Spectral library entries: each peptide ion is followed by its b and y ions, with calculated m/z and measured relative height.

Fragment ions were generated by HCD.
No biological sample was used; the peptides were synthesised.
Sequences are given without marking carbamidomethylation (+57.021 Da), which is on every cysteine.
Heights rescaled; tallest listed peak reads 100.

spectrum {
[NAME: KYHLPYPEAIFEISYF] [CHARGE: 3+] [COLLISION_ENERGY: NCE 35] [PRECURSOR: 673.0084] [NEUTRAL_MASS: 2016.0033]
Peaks
166.086 [100][y1] 292.166 [2][b2] 329.150 [47][y2] 401.716 [4][b6²⁺] 416.182 [2][y3]
429.224 [5][b3] 450.242 [2][b7²⁺] 514.764 [6][b8²⁺] 542.309 [24][b4] 550.282 [56][b9²⁺]
606.824 [50][b10²⁺] 639.361 [1][b5] 680.358 [29][b11²⁺] 744.880 [38][b12²⁺] 801.422 [5][b13²⁺]
802.425 [11][b6] 844.938 [3][b14²⁺] 1028.520 [3][b8] 1099.557 [12][b9] 1212.641 [12][b10]
1359.710 [2][b11]
}

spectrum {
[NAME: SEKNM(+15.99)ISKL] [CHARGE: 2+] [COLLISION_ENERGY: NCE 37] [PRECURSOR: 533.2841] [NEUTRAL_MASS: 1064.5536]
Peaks
132.102 [33][y1] 217.082 [54][b2] 260.197 [100][y2] 303.631 [13][b5²⁺] 345.177 [15][b3]
347.229 [81][y3] 403.689 [6][b7²⁺] 425.247 [32][y7²⁺] 459.220 [48][b4] 460.313 [24][y4]
467.737 [3][b8²⁺] 489.768 [6][y8²⁺] 606.255 [57][b5] 607.348 [14][y5] 719.339 [26][b6]
721.391 [45][y6] 806.371 [18][b7] 849.486 [44][y7] 934.466 [4][b8]
}

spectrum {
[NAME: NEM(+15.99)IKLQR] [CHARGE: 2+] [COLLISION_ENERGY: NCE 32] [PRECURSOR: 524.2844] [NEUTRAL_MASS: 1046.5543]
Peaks
175.119 [44][y1] 244.093 [56][b2] 272.682 [5][y4²⁺] 303.178 [36][y2] 329.224 [5][y5²⁺]
391.128 [49][b3] 402.742 [62][y6²⁺] 416.262 [87][y3] 467.263 [41][y7²⁺] 504.212 [5][b4]
544.357 [100][y4] 657.441 [67][y5] 745.391 [3][b6] 804.476 [28][y6] 873.450 [3][b7]
}

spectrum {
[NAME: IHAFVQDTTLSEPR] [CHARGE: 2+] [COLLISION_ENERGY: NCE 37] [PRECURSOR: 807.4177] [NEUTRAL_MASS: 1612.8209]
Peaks
175.119 [9][y1] 251.150 [100][b2] 272.172 [73][y2] 322.187 [66][b3] 401.214 [2][y3]
469.256 [9][b4] 488.246 [6][y4] 568.324 [4][b5] 601.330 [4][y5] 696.383 [1][b6]
702.378 [5][y6] 750.876 [3][y13²⁺] 803.426 [34][y7] 918.453 [12][y8] 1046.511 [25][y9]
1145.580 [23][y10] 1292.648 [33][y11] 1363.685 [50][y12]
}

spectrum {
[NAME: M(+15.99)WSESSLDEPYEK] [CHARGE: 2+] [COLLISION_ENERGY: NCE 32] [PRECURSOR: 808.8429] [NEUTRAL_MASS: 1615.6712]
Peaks
147.113 [6][y1] 276.155 [13][y2] 334.122 [49][b2] 421.154 [16][b3] 439.219 [8][y3]
536.271 [100][y4] 550.197 [3][b4] 637.229 [1][b5] 665.314 [23][y5] 780.341 [17][y6]
893.425 [12][y7] 980.457 [18][y8] 1067.489 [25][y9] 1196.532 [16][y10] 1283.564 [39][y11]
1469.643 [4][y12]
}

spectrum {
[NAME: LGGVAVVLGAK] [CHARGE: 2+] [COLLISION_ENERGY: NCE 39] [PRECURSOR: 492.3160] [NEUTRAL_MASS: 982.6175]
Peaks
147.113 [30][y1] 171.113 [84][b2] 218.150 [18][y2] 228.134 [100][b3] 275.171 [76][y3]
327.203 [28][b4] 388.255 [92][y4] 398.240 [11][b5] 487.324 [67][y5] 497.308 [13][b6]
586.392 [34][y6] 596.377 [5][b7] 657.429 [88][y7] 756.498 [7][y8] 813.519 [17][y9]
870.541 [50][y10]
}

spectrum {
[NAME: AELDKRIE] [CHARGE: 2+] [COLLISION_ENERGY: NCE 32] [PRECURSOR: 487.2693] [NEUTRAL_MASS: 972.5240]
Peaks
148.060 [5][y1] 201.087 [68][b2] 261.145 [3][y2] 273.174 [8][y4²⁺] 314.171 [4][b3]
330.687 [9][y5²⁺] 357.201 [7][b6²⁺] 387.229 [66][y6²⁺] 413.743 [4][b7²⁺] 417.246 [13][y3]
451.751 [29][y7²⁺] 545.341 [100][y4] 660.367 [81][y5] 713.394 [3][b6] 773.452 [79][y6]
902.494 [8][y7]
}

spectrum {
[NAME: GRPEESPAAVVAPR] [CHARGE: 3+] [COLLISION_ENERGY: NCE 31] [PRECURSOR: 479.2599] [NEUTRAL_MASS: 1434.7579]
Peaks
175.119 [7][y1] 214.130 [3][b2] 221.642 [2][y4²⁺] 271.176 [3][y5²⁺] 272.172 [12][y2]
328.654 [5][b6²⁺] 343.209 [37][y3] 377.180 [17][b7²⁺] 390.740 [6][y8²⁺] 412.698 [17][b8²⁺]
440.225 [3][b4] 442.277 [100][y4] 448.217 [15][b9²⁺] 497.751 [3][b10²⁺] 541.346 [43][y5]
569.268 [13][b5] 612.383 [47][y6] 656.300 [41][b6] 683.420 [19][y7] 780.473 [6][y8]
824.390 [29][b8] 895.427 [43][b9] 994.495 [7][b10]
}

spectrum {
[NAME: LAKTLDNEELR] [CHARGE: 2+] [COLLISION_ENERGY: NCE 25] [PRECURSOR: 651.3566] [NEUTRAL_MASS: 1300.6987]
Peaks
175.119 [5][y1] 185.128 [6][b2] 288.203 [15][y2] 313.223 [15][b3] 414.271 [18][b4]
417.246 [3][y3] 527.355 [10][b5] 546.288 [3][y4] 559.296 [100][y9²⁺] 594.815 [35][y10²⁺]
660.331 [37][y5] 775.358 [28][y6] 885.468 [2][b8] 888.442 [36][y7] 989.490 [73][y8]
1014.510 [8][b9] 1117.585 [9][y9] 1127.594 [2][b10] 1188.622 [1][y10]
}

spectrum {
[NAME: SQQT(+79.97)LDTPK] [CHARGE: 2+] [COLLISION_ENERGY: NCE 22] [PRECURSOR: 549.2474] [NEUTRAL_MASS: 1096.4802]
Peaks
147.113 [4][y1] 216.098 [100][b2] 244.166 [57][y2] 344.156 [21][b3] 345.213 [61][y3]
441.702 [18][y7²⁺] 460.240 [46][y4] 505.731 [14][y8²⁺] 573.324 [18][y5] 638.255 [13][b5]
753.281 [36][b6] 754.338 [30][y6] 854.329 [20][b7] 882.397 [83][y7]
}

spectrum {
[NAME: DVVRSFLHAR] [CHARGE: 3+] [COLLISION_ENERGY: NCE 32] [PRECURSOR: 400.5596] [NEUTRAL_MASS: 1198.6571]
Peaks
175.119 [38][y1] 192.111 [31][y3²⁺] 215.103 [10][b2] 235.640 [1][b4²⁺] 246.156 [43][y2]
248.653 [4][y4²⁺] 322.187 [2][y5²⁺] 365.703 [3][y6²⁺] 383.215 [71][y3] 443.754 [11][y7²⁺]
470.272 [9][b4] 493.288 [100][y8²⁺] 496.299 [20][y4] 542.822 [12][y9²⁺] 557.304 [18][b5]
643.367 [5][y5] 704.373 [25][b6] 730.399 [15][y6] 817.457 [9][b7]
}

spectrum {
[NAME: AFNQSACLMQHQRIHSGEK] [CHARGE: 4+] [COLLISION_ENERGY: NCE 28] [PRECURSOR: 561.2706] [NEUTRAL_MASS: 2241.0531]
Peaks
147.113 [6][y1] 219.113 [44][b2] 333.156 [7][b3] 420.209 [7][y4] 450.895 [5][y11³⁺]
461.214 [4][b4] 477.759 [6][y8²⁺] 488.589 [5][y12³⁺] 541.933 [18][y13³⁺] 546.289 [19][y9²⁺]
548.246 [4][b5] 557.268 [20][y5] 565.612 [29][y14³⁺] 594.623 [72][y15³⁺] 610.318 [18][y10²⁺]
637.309 [17][y16³⁺] 675.323 [74][y17³⁺] 675.838 [35][y11²⁺] 724.346 [9][y18³⁺] 732.380 [32][y12²⁺]
812.396 [44][y13²⁺] 847.914 [43][y14²⁺] 891.430 [100][y15²⁺] 955.460 [5][y16²⁺]
}

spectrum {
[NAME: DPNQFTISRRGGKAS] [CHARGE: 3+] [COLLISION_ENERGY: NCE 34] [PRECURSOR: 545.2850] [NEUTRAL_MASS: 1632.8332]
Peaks
106.050 [16][y1] 177.087 [6][y2] 213.087 [12][b2] 327.130 [6][b3] 409.733 [4][y8²⁺]
419.225 [1][y5] 455.188 [5][b4] 466.275 [6][y9²⁺] 516.799 [20][y10²⁺] 590.333 [53][y11²⁺]
654.363 [60][y12²⁺] 711.384 [100][y13²⁺] 729.384 [2][b13²⁺] 759.910 [6][y14²⁺] 764.903 [2][b14²⁺]
}